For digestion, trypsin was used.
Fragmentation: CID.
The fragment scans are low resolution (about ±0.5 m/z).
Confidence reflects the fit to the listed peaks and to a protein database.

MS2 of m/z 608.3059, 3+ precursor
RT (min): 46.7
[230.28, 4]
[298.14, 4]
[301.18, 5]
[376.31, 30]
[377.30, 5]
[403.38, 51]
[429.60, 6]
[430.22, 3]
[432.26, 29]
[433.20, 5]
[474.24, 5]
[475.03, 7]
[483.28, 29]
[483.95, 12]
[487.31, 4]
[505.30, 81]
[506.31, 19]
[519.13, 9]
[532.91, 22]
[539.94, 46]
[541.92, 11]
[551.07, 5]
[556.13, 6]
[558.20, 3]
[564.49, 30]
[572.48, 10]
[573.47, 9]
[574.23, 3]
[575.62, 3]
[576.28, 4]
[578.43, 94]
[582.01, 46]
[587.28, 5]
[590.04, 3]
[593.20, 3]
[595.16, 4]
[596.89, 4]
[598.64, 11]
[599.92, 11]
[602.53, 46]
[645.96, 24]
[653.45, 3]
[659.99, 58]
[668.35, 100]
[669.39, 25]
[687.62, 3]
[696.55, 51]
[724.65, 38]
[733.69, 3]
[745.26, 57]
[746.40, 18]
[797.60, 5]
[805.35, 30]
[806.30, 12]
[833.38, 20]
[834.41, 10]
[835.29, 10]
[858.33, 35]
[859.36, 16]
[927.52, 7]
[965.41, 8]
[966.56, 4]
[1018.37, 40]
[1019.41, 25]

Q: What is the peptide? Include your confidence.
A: (+229.16)-SDSPEIC(+57.02)HYEK(+229.16), firm, 99%

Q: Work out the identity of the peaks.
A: y1 = 376.31, y1 13C = 377.30, y7(3+) or y4(2+) = 403.38, b2 = 432.26, b2 13C = 433.20, y5-18(2+) = 474.24, y5(2+) = 483.28, y2-18 = 487.31, y2 = 505.30, y2 13C = 506.31, b3 = 519.13, y6(2+) = 539.94, b8(2+) = 578.43, prec-18(3+) = 602.53, b9(2+) = 659.99, y3 = 668.35, y3 13C = 669.39, y9(2+) = 696.55, b10(2+) = 724.65, b5 = 745.26, b5 13C = 746.40, y4 = 805.35, y4 13C = 806.30, b6 = 858.33, b6 13C = 859.36, y5 = 965.41, y5 13C = 966.56, b7 = 1018.37, b7 13C = 1019.41

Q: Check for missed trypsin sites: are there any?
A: The peptide contains none.

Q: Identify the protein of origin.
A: Repulsive guidance molecule A (Rgma, Q6PCX7), residues 140 to 150.

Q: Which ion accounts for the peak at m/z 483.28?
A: That's y5(2+) at m/z 483.28, in other words the last 5 residues (CHYEK), charge 2+.

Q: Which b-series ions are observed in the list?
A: b2, b3, b5, b6, b7, b8, b9 and b10.